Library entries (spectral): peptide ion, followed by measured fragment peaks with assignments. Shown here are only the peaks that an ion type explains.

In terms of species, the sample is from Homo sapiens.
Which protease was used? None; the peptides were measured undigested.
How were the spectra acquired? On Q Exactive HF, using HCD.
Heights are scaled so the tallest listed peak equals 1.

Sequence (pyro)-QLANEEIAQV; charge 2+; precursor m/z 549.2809
(84.05,0.37) a1
(86.10,1.00) imm L/I
(101.07,0.34) imm Q
(102.06,0.14) imm E
(118.09,0.51) y1
(197.13,0.26) a2
(225.12,0.08) b2
(228.13,0.21) y2-H2O
(229.12,0.34) y2-NH3
(246.14,0.11) y2
(300.16,0.12) y3-NH3
(373.14,0.18) int. NEE
(410.20,0.09) b4
(539.25,0.38) b5
(651.26,0.11) b6-NH3
(668.29,0.17) b6
Posterior probability: 99%

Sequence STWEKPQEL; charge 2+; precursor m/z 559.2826
(84.05,0.14) imm E-H2O
(84.08,0.47) imm K-NH3
(86.10,0.81) imm L/I
(102.06,0.19) imm E
(132.10,0.36) y1
(159.09,1.00) imm W
(161.09,0.64) a2
(189.09,0.51) b2
(226.12,0.26) int. PQ
(243.13,0.33) y2-H2O
(316.13,0.16) int. WE
(355.16,0.15) int. PQE
(357.16,0.14) b3-H2O
(456.73,0.19) y7-NH3^2+
(469.23,0.10) y4-NH3
(483.26,0.09) int. EKPQ
(486.26,0.52) y4
(614.35,0.29) y5
(743.39,0.26) y6
(929.47,0.20) y7
Posterior probability: 99%